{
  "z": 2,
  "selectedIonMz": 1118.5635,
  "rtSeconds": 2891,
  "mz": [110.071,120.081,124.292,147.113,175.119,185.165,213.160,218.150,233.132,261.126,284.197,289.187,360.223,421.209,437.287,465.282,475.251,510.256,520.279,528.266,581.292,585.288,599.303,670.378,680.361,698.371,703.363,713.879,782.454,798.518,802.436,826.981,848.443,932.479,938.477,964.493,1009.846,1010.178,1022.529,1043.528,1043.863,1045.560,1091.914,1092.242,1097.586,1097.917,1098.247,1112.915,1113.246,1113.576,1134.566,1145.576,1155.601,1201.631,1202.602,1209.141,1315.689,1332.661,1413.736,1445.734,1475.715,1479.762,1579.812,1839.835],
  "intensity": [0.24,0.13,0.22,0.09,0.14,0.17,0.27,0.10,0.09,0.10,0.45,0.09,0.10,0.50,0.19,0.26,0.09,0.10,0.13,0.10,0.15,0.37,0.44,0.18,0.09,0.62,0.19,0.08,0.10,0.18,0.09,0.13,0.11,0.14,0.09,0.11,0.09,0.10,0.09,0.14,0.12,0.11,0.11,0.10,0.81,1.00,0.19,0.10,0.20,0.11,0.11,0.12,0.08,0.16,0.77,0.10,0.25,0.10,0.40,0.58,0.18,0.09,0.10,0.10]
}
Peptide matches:
#1 LVAIGC[+57.0215]FC[+57.0215]IGTNQVDLDAAAK | near certain
Elemental formula: C96H158N26O31S2
Calculated monoisotopic mass: 2235.1028 Da
Matched intensity: 24%
Backbone bonds with an ion: 14 of 20
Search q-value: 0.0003
Observed mass: 2235.112 Da
Order not fixed by the main ion series: L1-V2, G5-F7, T11-Q13, D15-L16
Identified fragments: 147.113 is y1, 218.150 is y2, 289.187 is y3, 360.223 is y4, 475.251 is y5, 703.363 is y7, 802.436 is y8, 1145.576 is y11, 1202.602 is y12, 1315.689 is y13, 1475.715 is y14, 1839.835 is y17, 213.160 is b2, 284.197 is b3, 185.165 is a2, 120.081 is Imm-F

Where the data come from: Enzymatic digestion was performed using trypsin. How were the spectra acquired? On Orbitrap Exploris 480, using HCD.